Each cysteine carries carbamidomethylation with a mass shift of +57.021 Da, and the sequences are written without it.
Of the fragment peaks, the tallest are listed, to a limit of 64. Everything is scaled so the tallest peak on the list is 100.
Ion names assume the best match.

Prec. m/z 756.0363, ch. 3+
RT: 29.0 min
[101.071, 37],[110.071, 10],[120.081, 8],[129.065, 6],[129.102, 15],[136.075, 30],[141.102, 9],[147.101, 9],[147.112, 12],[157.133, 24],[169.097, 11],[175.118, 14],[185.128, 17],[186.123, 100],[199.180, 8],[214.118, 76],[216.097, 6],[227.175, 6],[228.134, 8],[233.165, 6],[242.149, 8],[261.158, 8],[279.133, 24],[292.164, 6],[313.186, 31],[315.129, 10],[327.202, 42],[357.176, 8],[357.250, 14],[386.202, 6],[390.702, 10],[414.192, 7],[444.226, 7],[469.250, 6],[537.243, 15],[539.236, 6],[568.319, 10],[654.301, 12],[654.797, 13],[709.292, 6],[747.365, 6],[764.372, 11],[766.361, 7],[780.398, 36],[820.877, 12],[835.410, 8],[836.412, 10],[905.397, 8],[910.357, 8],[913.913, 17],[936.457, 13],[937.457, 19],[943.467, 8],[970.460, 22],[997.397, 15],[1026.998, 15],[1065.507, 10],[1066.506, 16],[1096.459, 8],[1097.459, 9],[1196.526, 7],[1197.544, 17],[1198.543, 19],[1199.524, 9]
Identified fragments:
Q immonium 101.071
H immonium 110.071
y1-H2O 129.102
Y immonium 136.075
y1 147.112
a2 186.123
int. II-CO 199.180
b2 214.118
int. SQ 216.097
int. II 227.175
b3 327.202
y7++ 390.702
y4 469.250
y5 568.319
y7 780.398
y15++ 820.877
y16-NH3++ 905.397
y16++ 913.913
y8 943.467
y17++ 970.460
y18++ 1026.998
Candidates: {"NVIIWGNHSSSQYPDVNHAK": 0.90}
Modifications: none | Elemental formula: C100H148N30O31 | Calculated monoisotopic mass: 2265.0927 Da | Bonds covered: 9 of 19 | Residues whose order the peaks leave open: N1-V2, G6-Q12, P14-D15, N17-A19
Probable co-eluting peptide: ALQMETANISSGMR, charge 2, m/z 754.86; its peaks: y1 175.118, b2 185.128, b3 313.186, b4 444.226, y5 537.243, y7 764.372, y8 835.410, y9 936.457

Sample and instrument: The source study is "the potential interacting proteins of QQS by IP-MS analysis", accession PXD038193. Species: Arabidopsis thaliana. Recorded for this sample: material: anthers; time: flower stage 12-15; genotype: QQS overexpression (35S:QQS-GFP); extract: anti-GFP immunoprecipitation. The peptides come from proteins digested with trypsin. The spectra come from LTQ, and fragmentation was by HCD.